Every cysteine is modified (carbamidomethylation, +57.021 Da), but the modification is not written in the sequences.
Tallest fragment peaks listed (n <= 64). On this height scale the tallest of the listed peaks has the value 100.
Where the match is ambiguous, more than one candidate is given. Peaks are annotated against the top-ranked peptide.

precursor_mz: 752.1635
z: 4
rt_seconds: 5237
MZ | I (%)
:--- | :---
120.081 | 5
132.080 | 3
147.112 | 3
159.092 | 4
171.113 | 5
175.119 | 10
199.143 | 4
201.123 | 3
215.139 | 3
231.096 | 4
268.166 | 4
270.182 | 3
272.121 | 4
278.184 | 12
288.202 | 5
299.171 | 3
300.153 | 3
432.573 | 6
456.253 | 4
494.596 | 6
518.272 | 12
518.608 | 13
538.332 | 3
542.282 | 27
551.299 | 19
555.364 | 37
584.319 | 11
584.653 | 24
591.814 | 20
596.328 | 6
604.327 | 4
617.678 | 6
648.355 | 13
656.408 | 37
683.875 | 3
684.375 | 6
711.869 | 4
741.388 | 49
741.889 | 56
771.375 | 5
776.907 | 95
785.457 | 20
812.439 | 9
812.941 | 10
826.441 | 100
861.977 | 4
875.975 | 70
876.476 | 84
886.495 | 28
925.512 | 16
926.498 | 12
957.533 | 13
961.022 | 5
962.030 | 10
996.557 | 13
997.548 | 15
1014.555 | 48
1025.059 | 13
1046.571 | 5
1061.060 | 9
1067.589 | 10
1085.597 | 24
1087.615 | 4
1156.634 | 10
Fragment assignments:
175.119  y1
288.202  y2
555.364  y5
278.184  y5^2+
656.408  y6
785.457  y7
886.495  y8
957.533  y9
1014.555  y10
1085.597  y11
1156.634  y12
596.328  b5
542.282  b10^2+
591.814  b11^2+
648.355  b12^2+
432.573  b12^3+
683.875  b13^2+
456.253  b13^3+
741.388  b14^2+
494.596  b14^3+
776.907  b15^2+
518.272  b15^3+
826.441  b16^2+
551.299  b16^3+
875.975  b17^2+
584.319  b17^3+
925.512  b18^2+
961.022  b19^2+
996.557  b20^2+
1025.059  b21^2+
538.332  y5-NH3
1067.589  y11-H2O
171.113  int(AV)
199.143  int(VV)
215.139  int(TL)
231.096  int(TE)
268.166  int(PGL)
270.182  int(AVV)
299.171  int(VAAG)
300.153  int(LAD)
518.608  b15^3+ isotope
684.375  b13^2+ isotope
741.889  b14^2+ isotope
876.476  b17^2+ isotope
Likeliest peptide: ARRPDGTTLDVLADAVVVAAGATETPGLLR
Probability correct: 99%
Mods: none | Molecular formula: C129H221N39O43 | Calculated mass: 3004.6305 Da | Error: -1.9 ppm | Cleavages seen: 19 of 29 | Protein: Uncharacterized GMC-type oxidoreductase Rv0492c (Rv0492c, P9WMV7) | Protein positions: 360-389 | Measured neutral mass: 3004.625 Da

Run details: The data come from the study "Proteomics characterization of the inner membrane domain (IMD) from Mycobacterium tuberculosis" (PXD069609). Organism: Mycobacterium tuberculosis TBR27. The sample: material: inner membrane domain fraction; medium: Middlebrook 7H9 with OADC. Proteolysis was carried out with trypsin. The spectra were recorded on Q Exactive.